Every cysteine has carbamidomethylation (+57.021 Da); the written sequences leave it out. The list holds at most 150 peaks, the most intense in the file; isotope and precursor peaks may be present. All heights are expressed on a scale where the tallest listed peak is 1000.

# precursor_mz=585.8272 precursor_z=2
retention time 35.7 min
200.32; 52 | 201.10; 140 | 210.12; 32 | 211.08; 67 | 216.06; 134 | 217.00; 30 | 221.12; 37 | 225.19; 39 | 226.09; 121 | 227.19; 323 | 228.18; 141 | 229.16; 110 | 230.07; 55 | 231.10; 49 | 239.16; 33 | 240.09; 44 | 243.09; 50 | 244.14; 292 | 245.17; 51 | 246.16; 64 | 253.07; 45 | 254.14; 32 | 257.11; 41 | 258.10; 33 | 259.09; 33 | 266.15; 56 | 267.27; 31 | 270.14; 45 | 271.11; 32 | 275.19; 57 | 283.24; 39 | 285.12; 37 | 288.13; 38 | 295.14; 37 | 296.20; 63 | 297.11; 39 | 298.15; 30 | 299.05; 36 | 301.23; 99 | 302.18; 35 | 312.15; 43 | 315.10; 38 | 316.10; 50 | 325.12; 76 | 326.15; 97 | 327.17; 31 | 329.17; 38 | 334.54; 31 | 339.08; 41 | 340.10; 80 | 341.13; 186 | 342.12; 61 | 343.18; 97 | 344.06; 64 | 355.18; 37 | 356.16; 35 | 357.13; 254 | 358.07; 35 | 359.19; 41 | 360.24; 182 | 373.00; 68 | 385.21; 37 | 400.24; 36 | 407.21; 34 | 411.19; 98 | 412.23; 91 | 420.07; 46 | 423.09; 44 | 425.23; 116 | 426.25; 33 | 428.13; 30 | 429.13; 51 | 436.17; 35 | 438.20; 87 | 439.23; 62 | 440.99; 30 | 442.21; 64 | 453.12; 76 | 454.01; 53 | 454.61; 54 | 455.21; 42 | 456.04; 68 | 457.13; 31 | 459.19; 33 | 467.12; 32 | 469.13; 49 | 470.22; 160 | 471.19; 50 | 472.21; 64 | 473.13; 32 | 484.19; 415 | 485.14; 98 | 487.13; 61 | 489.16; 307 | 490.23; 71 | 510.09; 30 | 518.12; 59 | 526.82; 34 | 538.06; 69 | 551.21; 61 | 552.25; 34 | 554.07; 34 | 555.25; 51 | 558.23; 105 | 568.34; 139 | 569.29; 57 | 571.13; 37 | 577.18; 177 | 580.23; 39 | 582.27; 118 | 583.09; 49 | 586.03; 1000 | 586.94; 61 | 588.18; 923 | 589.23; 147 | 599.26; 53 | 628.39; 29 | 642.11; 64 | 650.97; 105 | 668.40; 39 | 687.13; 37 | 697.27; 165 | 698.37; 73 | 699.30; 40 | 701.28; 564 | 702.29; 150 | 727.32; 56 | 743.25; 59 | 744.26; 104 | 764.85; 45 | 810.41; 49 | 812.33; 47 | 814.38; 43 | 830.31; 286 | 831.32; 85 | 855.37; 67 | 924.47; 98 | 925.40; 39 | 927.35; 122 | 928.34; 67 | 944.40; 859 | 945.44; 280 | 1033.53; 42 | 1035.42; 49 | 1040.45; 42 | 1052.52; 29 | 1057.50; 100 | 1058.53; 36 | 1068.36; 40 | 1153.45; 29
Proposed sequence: LLNEIVENAR
Estimated probability: 0.99
Other candidates: n/a
Molecular formula: C50H87N15O17
Neutral mass: 1169.640 Da
Order not shown by the fragments: A9-R10
Annotation: b2 227.19, y2 246.16, b3 341.13, y3-NH3 343.18, y3 360.24, a4 442.21, b4-NH3 453.12, b4 470.22, y4 489.16, y4 M+1 490.23, y5 588.18, y5 M+1 589.23, y6 701.28, y6 M+1 702.29, y7-H2O 812.33, y7 830.31, y7 M+1 831.32, y8-NH3 927.35, y8-NH3 M+1 928.34, y8 944.40, y8 M+1 945.44, y9-NH3 1040.45, y9 1057.50, y9 M+1 1058.53

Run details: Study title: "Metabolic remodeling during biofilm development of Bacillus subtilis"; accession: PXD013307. Sample organism: Bacillus subtilis subsp. subtilis NCIB 3610 = ATCC 6051 = DSM 10. Proteins were digested with trypsin. These are HCD spectra. Fragment tolerance: 0.5 m/z.